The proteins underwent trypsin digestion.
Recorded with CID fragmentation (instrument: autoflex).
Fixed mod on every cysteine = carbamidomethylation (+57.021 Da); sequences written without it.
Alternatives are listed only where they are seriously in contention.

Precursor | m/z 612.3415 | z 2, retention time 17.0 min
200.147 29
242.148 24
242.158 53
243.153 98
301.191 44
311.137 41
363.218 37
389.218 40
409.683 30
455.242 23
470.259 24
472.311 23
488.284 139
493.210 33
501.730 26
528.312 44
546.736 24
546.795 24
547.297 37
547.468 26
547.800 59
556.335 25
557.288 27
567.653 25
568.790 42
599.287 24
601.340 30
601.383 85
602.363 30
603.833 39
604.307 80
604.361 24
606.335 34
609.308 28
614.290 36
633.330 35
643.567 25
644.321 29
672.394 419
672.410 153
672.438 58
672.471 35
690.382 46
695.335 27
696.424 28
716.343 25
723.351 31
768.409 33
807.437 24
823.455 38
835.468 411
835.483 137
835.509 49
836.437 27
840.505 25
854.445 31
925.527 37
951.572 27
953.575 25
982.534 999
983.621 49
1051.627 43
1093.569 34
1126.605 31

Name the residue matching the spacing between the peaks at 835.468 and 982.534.
The separation is 147.066, consistent with phenylalanine (F) at residue mass 147.068.

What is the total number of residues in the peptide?
Residue count: 10.

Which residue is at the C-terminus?
Arginine (R).

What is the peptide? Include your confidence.
1) LQFYAIEIAR (prob. 98%)

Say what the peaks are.
  488.284 y4
  301.191 y5²⁺
  672.410 y6
  835.468 y7
  982.534 y8
  242.148 b2
  389.218 b3
  1093.569 y9-NH3
  546.795 y9-H2O²⁺
  547.297 y9-NH3²⁺
  603.833 precursor-NH3²⁺
  311.137 internal FY

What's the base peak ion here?
The ion observed at m/z 982.534 is y8. It represents the last 8 residues (FYAIEIAR), charge 1+.